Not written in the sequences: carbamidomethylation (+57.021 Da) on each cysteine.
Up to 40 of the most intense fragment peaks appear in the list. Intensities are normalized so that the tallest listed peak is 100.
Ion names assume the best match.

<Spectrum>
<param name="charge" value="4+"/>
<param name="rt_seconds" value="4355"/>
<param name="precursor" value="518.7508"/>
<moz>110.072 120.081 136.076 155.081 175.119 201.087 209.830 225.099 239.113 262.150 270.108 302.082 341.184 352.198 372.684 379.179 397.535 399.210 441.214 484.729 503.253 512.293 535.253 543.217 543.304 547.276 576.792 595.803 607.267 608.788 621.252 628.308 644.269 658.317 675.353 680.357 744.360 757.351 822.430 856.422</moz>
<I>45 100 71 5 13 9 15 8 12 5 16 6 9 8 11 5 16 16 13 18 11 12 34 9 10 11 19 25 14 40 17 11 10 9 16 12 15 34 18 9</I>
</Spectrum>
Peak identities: 175.119 y1+ +R, 744.360 y5+, 372.684 y5++, 441.214 y6++ +H, 484.729 y7++ +S, 535.253 y8++ +T, 608.788 y9++ +F, 658.317 y10++ +V, 352.198 b3+ +LTH, 628.308 b5+ +FE, 757.351 b6+ +E, 379.179 b6++, 856.422 b7+ +V, 543.304 y4-CH4SO+, 680.357 y5-CH4SO+, 503.253 y8-CH4SO++, 576.792 y9-CH4SO++, 225.099 int SH, 239.113 int TH, 543.217 int HFEE, 110.072 H immonium, 120.081 F immonium
What it could be:
* LTHFEEVFTSHHWM[Oxidation]VR (confidence 99%)
Chemical formula: C95H134N26O25S | Error: +0.3 ppm | Bonds covered: 9 of 15 | Residues the ladder does not order: L1-H3, F4-E5, H12-V15

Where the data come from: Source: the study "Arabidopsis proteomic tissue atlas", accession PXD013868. This one is from Arabidopsis thaliana. Experimental condition: strain: Columbia-0; genotype: wild type. The protein sample was treated with trypsin for digestion. Measured on Q Exactive HF (HCD).